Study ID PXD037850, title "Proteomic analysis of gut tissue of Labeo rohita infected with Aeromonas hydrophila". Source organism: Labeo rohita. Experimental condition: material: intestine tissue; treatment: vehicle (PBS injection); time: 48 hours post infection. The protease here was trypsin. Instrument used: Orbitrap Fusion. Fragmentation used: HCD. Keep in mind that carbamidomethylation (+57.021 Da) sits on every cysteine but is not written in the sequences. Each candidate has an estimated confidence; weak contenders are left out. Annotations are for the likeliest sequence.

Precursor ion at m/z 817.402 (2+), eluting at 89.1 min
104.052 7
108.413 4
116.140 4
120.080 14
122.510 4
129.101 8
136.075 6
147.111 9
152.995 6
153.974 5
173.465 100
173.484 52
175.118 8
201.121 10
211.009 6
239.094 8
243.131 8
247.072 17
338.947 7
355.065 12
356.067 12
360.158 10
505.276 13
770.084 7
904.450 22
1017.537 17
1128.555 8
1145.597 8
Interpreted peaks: y8 = 904.450 | y9 = 1017.537 | b2 = 247.072 | y4 = 505.276 | b3 = 360.158 | y1 = 147.111 | y10 = 1145.597 | y10-NH3 = 1128.555 | y1-H2O = 129.101 | imm M = 104.052
Matches:
* MDLEQINDAVNLMK, probability 99%
Modifications: none | Calculated mass: 1632.7851 Da | Share of listed intensity explained: 31% | Protein match: Alcohol dehydrogenase 1-like protein (ROHU_028014, A0A498M4S7) | Observed mass: 1632.789 Da | Stretches of unproven order: M1-D2, N7-V10, N11-M13